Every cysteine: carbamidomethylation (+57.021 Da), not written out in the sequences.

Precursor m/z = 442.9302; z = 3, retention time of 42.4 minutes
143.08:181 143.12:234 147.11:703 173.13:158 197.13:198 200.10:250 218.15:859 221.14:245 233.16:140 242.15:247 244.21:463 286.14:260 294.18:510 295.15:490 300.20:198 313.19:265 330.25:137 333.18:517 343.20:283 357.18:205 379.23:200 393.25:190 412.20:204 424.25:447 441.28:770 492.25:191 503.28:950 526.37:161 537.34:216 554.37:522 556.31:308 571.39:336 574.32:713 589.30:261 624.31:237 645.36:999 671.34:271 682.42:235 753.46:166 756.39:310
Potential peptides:
1. KLAQLQAAGIDAK	0.99
Chemical formula: C58H103N17O18
Monoisotopic mass: 1325.7667 Da
Mass error: +1.6 ppm
Explained intensity: 67%
Organism: Entamoeba histolytica
Observed mass: 1325.769 Da
Order not fixed by the main ion series: K1-Q4, G9-I10
Fragment annotation:
143.08 181 int(AA)
143.12 234 n/a
147.11 703 y1
173.13 158 n/a
197.13 198 n/a
200.10 250 int(AQ)
218.15 859 y2
221.14 245 b4²⁺
233.16 140 n/a
242.15 247 int(QL)
244.21 463 n/a
286.14 260 int(GID)
294.18 510 n/a
295.15 490 n/a
300.20 198 n/a
313.19 265 int(LAQ)
330.25 137 n/a
333.18 517 y3
343.20 283 n/a
357.18 205 int(AGID)
379.23 200 n/a
393.25 190 n/a
412.20 204 n/a
424.25 447 b4-NH3
441.28 770 b4
492.25 191 n/a
503.28 950 y5
526.37 161 a5
537.34 216 b5-NH3
554.37 522 b5
556.31 308 y6-H2O
571.39 336 n/a
574.32 713 y6
589.30 261 n/a
624.31 237 n/a
645.36 999 y7
671.34 271 n/a
682.42 235 b6
753.46 166 b7
756.39 310 y8-NH3

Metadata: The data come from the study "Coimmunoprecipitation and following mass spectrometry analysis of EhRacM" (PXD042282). Sample organism: Entamoeba histolytica HM-1:IMSS. Sample conditions: strain: HM-1:IMSS; material: trophozoites; genotype: empty vector (pEhEx-HA mock); treatment: DSP crosslinking; medium: BIS medium; extract: anti-HA co-immunoprecipitation eluate. enzyme=trypsin. What were the spectra measured on? Orbitrap Fusion Lumos.